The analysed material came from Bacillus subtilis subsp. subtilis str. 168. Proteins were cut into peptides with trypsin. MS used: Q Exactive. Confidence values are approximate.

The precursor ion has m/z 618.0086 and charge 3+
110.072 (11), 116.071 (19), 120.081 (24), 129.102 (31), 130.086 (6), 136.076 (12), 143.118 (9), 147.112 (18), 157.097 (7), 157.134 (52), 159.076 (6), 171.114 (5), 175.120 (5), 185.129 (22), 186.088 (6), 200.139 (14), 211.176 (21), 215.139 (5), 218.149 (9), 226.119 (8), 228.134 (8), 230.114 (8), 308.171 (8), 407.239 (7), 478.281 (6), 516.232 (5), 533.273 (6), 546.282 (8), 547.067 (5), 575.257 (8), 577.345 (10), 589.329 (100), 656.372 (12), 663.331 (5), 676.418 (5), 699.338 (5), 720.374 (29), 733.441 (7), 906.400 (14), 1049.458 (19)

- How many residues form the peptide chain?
  Number of residues: 19.

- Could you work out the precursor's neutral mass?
  1851.004 Da, the result of (m/z minus 1.00728) times 3.

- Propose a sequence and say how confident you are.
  {"GLHVAVVGATGAVGQQM(ox)LK": "99%"}

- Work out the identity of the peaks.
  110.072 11 H immonium
116.071 19 ?
120.081 24 ?
129.102 31 y1-18
130.086 6 y1-17
136.076 12 ?
143.118 9 a2
147.112 18 y1
157.097 7 ?
157.134 52 ?
159.076 6 ?
171.114 5 b2
175.120 5 ?
185.129 22 ?
186.088 6 ?
200.139 14 ?
211.176 21 ?
215.139 5 ?
218.149 9 ?
226.119 8 ?
228.134 8 internal VGA
230.114 8 internal GAT
308.171 8 b3
407.239 7 b4
478.281 6 b5
516.232 5 ?
533.273 6 ?
546.282 8 ?
547.067 5 ?
575.257 8 ?
577.345 10 b6
589.329 100 ?
656.372 12 y6-64
663.331 5 ?
676.418 5 b7
699.338 5 ?
720.374 29 y6
733.441 7 b8
906.400 14 ?
1049.458 19 ?

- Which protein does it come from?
  Aspartate-semialdehyde dehydrogenase (asd, Q04797), residues 4 to 22.

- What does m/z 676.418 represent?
  Ion: b7. m/z: 676.418. Corresponds to the first 7 residues (GLHVAVV), charge 1+.

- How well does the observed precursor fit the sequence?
  Calc. m/z 618.0085, error +0.2 ppm.

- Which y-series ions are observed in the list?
  y1 and y6.